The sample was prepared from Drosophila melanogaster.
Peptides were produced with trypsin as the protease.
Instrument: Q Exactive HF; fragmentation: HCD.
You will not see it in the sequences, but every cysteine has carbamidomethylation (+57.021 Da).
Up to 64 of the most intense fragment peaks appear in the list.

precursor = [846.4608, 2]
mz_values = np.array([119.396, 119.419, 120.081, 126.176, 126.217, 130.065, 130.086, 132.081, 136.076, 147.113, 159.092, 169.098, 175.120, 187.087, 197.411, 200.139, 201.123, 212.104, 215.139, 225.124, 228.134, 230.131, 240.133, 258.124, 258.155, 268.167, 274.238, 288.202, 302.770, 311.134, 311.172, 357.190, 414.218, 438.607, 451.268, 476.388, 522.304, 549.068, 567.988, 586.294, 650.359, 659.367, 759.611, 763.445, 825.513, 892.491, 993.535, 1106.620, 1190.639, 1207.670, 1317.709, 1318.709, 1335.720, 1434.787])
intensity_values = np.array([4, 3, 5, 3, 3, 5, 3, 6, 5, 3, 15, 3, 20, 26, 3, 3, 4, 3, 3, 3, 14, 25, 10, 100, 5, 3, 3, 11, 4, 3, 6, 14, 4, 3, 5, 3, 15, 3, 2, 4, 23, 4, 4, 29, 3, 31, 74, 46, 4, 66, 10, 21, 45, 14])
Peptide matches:
1. AWVQTLTELQAYIR (secure, 99%)
Calculated mass: 1690.9043 Da; Precursor error: +1.6 ppm; Bond coverage: 12 of 13; From protein: Adenylyl cyclase-associated protein (capt, Q9VPX6); Protein's organism: Drosophila melanogaster; Order not fixed by the main ion series: A1-W2
Fragment assignments: 175.120: y1, 288.202: y2, 451.268: y3, 522.304: y4, 650.359: y5, 763.445: y6, 892.491: y7, 993.535: y8, 1106.620: y9, 1207.670: y10, 1335.720: y11, 1434.787: y12, 258.124: b2, 357.190: b3, 586.294: b5, 1190.639: y10-NH3, 1317.709: y11-H2O, 1318.709: y11-NH3, 659.367: y11-H2O^2+, 230.131: a2, 200.139: int(VQ-CO), 215.139: int(TL), 228.134: int(VQ), 136.076: imm(Y), 159.092: imm(W)